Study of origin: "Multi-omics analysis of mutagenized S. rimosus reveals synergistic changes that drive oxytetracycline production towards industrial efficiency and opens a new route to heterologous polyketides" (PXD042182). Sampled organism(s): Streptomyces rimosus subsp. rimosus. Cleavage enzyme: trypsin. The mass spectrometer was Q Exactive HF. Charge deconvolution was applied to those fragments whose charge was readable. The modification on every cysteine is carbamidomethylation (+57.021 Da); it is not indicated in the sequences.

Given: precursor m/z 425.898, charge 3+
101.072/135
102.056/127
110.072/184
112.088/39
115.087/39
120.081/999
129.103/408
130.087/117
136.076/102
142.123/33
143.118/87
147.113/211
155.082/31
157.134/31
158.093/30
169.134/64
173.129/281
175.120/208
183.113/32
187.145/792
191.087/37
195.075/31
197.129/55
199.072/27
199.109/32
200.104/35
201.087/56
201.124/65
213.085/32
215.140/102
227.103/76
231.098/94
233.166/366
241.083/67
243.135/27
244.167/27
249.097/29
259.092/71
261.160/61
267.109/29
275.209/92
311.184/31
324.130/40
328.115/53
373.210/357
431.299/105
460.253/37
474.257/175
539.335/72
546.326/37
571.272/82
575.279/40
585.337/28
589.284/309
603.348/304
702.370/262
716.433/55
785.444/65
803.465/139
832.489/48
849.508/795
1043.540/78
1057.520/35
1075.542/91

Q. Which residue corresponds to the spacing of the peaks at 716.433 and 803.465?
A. Subtraction gives 87.032, which matches the residue mass of serine (S) (87.032).

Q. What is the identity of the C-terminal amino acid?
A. Residue: lysine (K).

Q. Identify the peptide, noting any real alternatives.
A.
#1 TIEESLGDGVKK | 99%

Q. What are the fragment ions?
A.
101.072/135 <unknown>
102.056/127 <imm(E)>
110.072/184 <unknown>
112.088/39 <unknown>
115.087/39 <unknown>
120.081/999 <unknown>
129.103/408 <y1-H2O>
130.087/117 <y1-NH3>
136.076/102 <unknown>
142.123/33 <unknown>
143.118/87 <unknown>
147.113/211 <y1>
155.082/31 <unknown>
157.134/31 <unknown>
158.093/30 <unknown>
169.134/64 <unknown>
173.129/281 <unknown>
175.120/208 <unknown>
183.113/32 <unknown>
187.145/792 <a2>
191.087/37 <unknown>
195.075/31 <unknown>
197.129/55 <b2-H2O>
199.072/27 <unknown>
199.109/32 <unknown>
200.104/35 <unknown>
201.087/56 <unknown>
201.124/65 <unknown>
213.085/32 <unknown>
215.140/102 <b2>
227.103/76 <unknown>
231.098/94 <unknown>
233.166/366 <unknown>
241.083/67 <unknown>
243.135/27 <unknown>
244.167/27 <unknown>
249.097/29 <unknown>
259.092/71 <unknown>
261.160/61 <unknown>
267.109/29 <unknown>
275.209/92 <y2>
311.184/31 <unknown>
324.130/40 <unknown>
328.115/53 <unknown>
373.210/357 <unknown>
431.299/105 <y4>
460.253/37 <unknown>
474.257/175 <unknown>
539.335/72 <unknown>
546.326/37 <y5>
571.272/82 <unknown>
575.279/40 <unknown>
585.337/28 <y6-H2O>
589.284/309 <unknown>
603.348/304 <y6>
702.370/262 <unknown>
716.433/55 <y7>
785.444/65 <unknown>
803.465/139 <y8>
832.489/48 <unknown>
849.508/795 <unknown>
1043.540/78 <y10-H2O>
1057.520/35 <unknown>
1075.542/91 <unknown>

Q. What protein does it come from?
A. N,N'-diacetyllegionaminic acid synthase (legI, A0ABY3Z0E1), residues 267 to 278.

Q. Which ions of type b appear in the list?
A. b2.

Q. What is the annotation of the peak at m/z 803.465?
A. At m/z 803.465 the ion is y8, which denotes the last 8 residues (SLGDGVKK), charge 1+.

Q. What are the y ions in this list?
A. y1, y2, y4, y5, y6, y7 and y8.